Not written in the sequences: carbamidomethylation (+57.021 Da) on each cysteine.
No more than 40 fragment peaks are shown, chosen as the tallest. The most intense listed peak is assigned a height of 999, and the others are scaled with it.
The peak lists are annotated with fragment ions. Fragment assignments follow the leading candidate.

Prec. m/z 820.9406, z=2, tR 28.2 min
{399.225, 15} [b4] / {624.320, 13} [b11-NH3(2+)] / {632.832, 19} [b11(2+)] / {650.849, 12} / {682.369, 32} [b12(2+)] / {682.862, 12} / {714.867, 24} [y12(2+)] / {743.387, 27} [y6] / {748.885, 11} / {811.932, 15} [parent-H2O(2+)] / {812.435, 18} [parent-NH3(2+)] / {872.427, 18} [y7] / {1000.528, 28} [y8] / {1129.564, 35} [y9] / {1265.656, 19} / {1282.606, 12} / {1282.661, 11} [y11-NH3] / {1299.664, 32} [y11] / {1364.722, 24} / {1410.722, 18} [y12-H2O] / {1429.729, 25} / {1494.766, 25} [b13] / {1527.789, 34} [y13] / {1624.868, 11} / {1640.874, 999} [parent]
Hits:
1. LVEGIEKETHQVMK	0.99
Chemical formula: C71H121N19O23S | Calculated monoisotopic mass: 1639.8603 Da | Explained intensity: 92% | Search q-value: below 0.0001 | Protein match: RidA family protein (D1631_01585, A0A3M7TCN2) | Species: Chryseobacterium nematophagum | Precursor neutral mass: 1639.867 Da | Stretches of unproven order: T9-Q11

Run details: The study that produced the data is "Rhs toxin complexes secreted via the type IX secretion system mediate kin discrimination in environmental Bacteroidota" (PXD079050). Species of origin: Chryseobacterium nematophagum. Experimental condition: material: culture supernatant (secreted proteins); time: overnight culture; extract: TCA precipitation. Digested with trypsin. The mass spectrometer was timsTOF HT.